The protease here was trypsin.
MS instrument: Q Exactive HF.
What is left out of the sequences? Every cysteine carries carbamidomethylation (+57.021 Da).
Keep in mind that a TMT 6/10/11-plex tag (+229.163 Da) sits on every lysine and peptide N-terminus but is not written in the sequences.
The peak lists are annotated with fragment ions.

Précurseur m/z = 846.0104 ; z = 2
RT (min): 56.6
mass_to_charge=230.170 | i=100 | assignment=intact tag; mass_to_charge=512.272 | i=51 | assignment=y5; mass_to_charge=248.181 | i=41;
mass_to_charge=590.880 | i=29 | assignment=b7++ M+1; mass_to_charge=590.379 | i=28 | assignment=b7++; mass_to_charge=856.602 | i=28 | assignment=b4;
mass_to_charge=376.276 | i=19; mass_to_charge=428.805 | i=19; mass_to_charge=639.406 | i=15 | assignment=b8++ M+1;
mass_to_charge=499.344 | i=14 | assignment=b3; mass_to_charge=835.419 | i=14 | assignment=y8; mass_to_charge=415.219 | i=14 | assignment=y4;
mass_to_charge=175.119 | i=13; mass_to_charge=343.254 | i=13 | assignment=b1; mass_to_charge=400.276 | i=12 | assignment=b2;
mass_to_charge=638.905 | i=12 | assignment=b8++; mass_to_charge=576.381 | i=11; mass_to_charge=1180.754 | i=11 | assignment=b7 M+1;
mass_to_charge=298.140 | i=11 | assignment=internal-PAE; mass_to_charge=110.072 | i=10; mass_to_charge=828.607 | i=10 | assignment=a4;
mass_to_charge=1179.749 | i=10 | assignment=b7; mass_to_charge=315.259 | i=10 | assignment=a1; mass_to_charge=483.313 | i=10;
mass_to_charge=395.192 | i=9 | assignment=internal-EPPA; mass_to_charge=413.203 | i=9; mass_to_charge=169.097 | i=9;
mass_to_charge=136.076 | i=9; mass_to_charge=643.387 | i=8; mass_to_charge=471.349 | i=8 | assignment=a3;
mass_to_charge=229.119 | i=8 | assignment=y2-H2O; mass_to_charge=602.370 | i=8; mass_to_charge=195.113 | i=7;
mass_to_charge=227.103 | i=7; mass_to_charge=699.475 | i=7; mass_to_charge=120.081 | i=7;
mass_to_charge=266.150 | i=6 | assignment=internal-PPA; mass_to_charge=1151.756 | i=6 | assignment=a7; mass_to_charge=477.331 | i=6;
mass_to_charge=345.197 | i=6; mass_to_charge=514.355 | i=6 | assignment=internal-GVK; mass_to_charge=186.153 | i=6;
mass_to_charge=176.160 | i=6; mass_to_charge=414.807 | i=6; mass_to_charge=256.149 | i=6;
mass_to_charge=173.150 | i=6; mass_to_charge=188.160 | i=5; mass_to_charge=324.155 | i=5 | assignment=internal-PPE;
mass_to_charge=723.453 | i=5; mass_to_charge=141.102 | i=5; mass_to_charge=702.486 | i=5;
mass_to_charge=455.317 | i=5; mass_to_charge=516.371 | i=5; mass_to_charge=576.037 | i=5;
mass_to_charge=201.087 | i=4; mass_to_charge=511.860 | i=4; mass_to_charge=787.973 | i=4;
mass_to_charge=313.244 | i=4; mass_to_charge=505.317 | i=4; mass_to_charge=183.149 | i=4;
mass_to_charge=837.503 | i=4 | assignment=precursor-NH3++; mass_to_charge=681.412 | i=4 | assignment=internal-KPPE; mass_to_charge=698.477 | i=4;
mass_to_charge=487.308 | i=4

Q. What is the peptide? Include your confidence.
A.
1) LGVKPPEPPAEV [99%]

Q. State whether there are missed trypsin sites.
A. None.

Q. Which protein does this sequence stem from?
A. Chromophore lyase CpcS/CpeS (cpcS, Q31RX6), residues 169 to 180.

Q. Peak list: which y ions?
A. y4, y5 and y8.

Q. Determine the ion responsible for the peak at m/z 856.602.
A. At m/z 856.602: b4, corresponding to the first 4 residues (LGVK), charge 1+.